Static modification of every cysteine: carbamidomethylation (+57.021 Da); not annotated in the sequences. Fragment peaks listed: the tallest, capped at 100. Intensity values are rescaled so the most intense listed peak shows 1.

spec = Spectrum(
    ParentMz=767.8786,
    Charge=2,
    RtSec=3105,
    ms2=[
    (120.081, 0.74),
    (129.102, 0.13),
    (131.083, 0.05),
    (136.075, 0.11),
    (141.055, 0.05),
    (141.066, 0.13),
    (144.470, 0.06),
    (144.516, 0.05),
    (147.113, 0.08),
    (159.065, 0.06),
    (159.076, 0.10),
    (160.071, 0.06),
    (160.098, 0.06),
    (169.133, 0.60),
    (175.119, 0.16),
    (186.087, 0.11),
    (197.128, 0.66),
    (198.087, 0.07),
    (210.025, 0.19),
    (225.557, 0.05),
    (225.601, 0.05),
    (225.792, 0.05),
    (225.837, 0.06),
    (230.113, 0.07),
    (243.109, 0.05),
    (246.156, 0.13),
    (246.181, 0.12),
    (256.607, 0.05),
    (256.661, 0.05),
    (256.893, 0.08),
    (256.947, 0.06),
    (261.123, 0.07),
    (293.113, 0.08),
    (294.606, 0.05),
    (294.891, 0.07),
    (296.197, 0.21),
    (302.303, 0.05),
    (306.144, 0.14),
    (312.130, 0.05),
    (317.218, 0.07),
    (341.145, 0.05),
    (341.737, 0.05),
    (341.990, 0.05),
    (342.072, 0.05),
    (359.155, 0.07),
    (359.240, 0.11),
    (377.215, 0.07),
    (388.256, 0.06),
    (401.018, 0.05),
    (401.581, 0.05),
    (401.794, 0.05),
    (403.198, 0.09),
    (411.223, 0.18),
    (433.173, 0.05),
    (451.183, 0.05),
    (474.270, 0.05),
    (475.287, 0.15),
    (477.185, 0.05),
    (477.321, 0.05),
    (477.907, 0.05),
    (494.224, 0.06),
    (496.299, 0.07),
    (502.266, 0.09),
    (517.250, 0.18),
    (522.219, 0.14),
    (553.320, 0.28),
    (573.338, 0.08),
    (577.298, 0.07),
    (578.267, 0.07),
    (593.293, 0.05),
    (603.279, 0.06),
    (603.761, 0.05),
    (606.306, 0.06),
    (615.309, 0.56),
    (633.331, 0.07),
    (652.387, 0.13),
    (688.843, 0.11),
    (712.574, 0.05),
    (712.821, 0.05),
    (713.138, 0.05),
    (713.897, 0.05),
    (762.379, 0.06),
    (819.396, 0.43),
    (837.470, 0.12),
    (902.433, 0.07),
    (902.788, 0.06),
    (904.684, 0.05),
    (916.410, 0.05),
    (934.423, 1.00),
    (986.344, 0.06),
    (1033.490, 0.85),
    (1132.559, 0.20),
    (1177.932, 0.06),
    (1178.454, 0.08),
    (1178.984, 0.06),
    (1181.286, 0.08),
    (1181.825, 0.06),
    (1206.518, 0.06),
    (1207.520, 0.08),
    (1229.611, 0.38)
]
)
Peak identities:
175.119  y1 +R
377.215  y3 +TT
633.331  y5 +QQ
762.379  y6 +E
819.396  y7 +G
934.423  y8 +N(+0.98)
1033.490  y9 +V
517.250  y9++
1132.559  y10 +V
1229.611  y11 +P
615.309  y11++
688.843  y12++ +F
159.076  b2 +TG
306.144  b3 +F
403.198  b4 +P
502.266  b5 +V
902.433  b9
916.410  y8-H2O
606.306  y11-H2O++
141.066  b2-H2O
131.083  a2
474.270  a5
169.133  int PV-CO
197.128  int PV
230.113  int QT
296.197  int PVV
411.223  int PVVN(+0.98)
120.081  imm. F
Proposed peptides:
  TGFPVVN(+0.98)GEQQTTR (prob. 0.99)
Mods: deamidation on N7
Precursor mass error: +0.2 ppm
Source protein: Uncharacterized conserved protein (A0A0F7SH21)
Position in protein: 517-530
Protein's organism: Phaffia rhodozyma
Observed mass: 1533.743 Da
Residues the ladder does not order: T1-G2

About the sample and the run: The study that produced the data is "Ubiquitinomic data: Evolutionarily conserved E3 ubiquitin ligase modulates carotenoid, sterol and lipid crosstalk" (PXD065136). Sample: Phaffia rhodozyma. Conditions of this sample: strain: CBS 6938; material: cells; time: 12 h culture; extract: K-ε-GG ubiquitin remnant peptide enrichment. The digestion used trypsin. Instrument: Q Exactive HF-X; fragmentation: HCD.